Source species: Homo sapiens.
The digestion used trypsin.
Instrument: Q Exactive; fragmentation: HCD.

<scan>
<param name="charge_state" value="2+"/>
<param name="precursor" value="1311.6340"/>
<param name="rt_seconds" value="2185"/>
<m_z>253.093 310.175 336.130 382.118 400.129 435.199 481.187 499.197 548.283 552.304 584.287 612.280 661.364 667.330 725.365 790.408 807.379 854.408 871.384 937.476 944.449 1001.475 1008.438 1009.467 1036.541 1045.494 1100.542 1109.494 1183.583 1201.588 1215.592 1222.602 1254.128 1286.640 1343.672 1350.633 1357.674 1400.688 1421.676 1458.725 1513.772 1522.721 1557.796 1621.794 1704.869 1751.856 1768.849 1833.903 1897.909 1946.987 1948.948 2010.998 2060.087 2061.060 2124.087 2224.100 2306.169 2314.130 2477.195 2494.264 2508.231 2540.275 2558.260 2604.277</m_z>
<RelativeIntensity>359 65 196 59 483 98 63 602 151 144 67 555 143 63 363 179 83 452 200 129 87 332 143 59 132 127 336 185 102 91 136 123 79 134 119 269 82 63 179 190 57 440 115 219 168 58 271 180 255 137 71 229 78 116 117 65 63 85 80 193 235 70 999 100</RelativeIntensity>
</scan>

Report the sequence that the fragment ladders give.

The precursor m/z of 1311.6340 at charge 2+ translates to a neutral mass of 2621.253 Da.

y ions, from the C-terminus, starting at water plus a proton (19.018):
y2 310.175: +291.157 = a gap that fits K + Y (order open)
y4 552.304: +242.129 = a gap that fits E + L/I, or K + N (order open)
y5 667.330: +115.026 = D
y7 871.384: +204.054 = a gap that fits G + M(+15.99) (order open)
y8 1008.438: +137.054 = H
y9 1109.494: +101.056 = T
y 1350.633: +241.139 = a gap that fits L/I + Q (order open)
y 1421.676: +71.043 = A
y 1522.721: +101.045 = T
y 1621.794: +99.073 = V
y 1768.849: +147.055 = F
y 1897.909: +129.060 = E
y 2010.998: +113.089 = L/I
y 2124.087: +113.089 = L/I
What is left from the last y ion to MH+: 498.17 = a stretch that the mass alone does not identify

b ladder (N-terminus first), start = proton (1.007):
b2 253.093: +252.086 = a gap that fits D + H (order open)
b3 400.129: +147.036 = M(+15.99)
b4 499.197: +99.068 = V
b5 612.280: +113.083 = L/I
b6 725.365: +113.085 = L/I
b7 854.408: +129.043 = E
b8 1001.475: +147.067 = F
b9 1100.542: +99.067 = V
b10 1201.588: +101.046 = T
b12 1343.672: +142.084 = maybe A + A
b13 1400.688: +57.016 = G
b14 1513.772: +113.084 = L/I

The complement of y 1350.633 lies 71.04 from b 1343.672: A

From these steps alone: [gap 252.086]M(ox)VLLEFVTAAGLTH[gap 204.054]D[gap 242.129][gap 291.157]. Each L may be isoleucine.

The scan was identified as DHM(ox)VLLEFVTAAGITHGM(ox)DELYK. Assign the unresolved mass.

252.086: DH, 252.086 by calculation
204.054: GM(ox), 204.057 by calculation
242.129: EL, 242.127 by calculation
291.157: YK, 291.158 by calculation
The peptide's calculated mass is 2621.251 Da.

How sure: 0.99
Peak identities:
- 253.093: b2
- 310.175: y2
- 336.130: b3-CH4SO
- 382.118: b3-H2O
- 400.129: b3
- 435.199: b4-CH4SO
- 481.187: b4-H2O
- 499.197: b4
- 548.283: b5-CH4SO
- 552.304: y4
- 584.287: a5
- 612.280: b5
- 661.364: b6-CH4SO
- 667.330: y5
- 725.365: b6
- 790.408: b7-CH4SO
- 854.408: b7
- 871.384: y7
- 937.476: b8-CH4SO
- 944.449: y8-CH4SO
- 1001.475: b8
- 1008.438: y8
- 1036.541: b9-CH4SO
- 1045.494: y9-CH4SO
- 1100.542: b9
- 1109.494: y9
- 1183.583: b10-H2O
- 1201.588: b10
- 1215.592: y11-CH4SO
- 1254.128: y22(2+)
- 1286.640: y12-CH4SO
- 1343.672: b12
- 1350.633: y12
- 1357.674: y13-CH4SO
- 1400.688: b13
- 1421.676: y13
- 1458.725: y14-CH4SO
- 1513.772: b14
- 1522.721: y14
- 1557.796: y15-CH4SO
- 1621.794: y15
- 1704.869: y16-CH4SO
- 1751.856: b16
- 1768.849: y16
- 1833.903: y17-CH4SO
- 1897.909: y17
- 1946.987: y18-CH4SO
- 2010.998: y18
- 2124.087: y19
- 2306.169: y21-CH4SO